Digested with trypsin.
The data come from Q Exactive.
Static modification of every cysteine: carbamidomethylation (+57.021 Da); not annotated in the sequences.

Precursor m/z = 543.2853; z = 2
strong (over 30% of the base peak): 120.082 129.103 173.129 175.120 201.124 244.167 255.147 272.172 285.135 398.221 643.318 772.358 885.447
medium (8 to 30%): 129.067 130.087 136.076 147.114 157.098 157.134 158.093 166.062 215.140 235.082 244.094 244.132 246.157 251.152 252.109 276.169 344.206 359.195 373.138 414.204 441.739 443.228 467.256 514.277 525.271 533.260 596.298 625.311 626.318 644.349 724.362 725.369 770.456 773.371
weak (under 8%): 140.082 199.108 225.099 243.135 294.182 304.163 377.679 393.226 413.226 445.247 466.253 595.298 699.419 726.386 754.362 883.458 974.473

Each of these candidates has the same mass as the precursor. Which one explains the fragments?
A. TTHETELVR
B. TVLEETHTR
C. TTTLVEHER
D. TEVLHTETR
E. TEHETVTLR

TVLEETHTR, option B.

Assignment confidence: high, 99%
Assignments:
y1: 175.120
y2: 276.169
y3: 413.226
y4: 514.277
y5: 643.318
y6: 772.358
y7: 885.447
y7++: 443.228
b2: 201.124
y1-NH3: 158.093
y5-H2O: 625.311
y6-H2O: 754.362
y6-H2O++: 377.679
a2: 173.129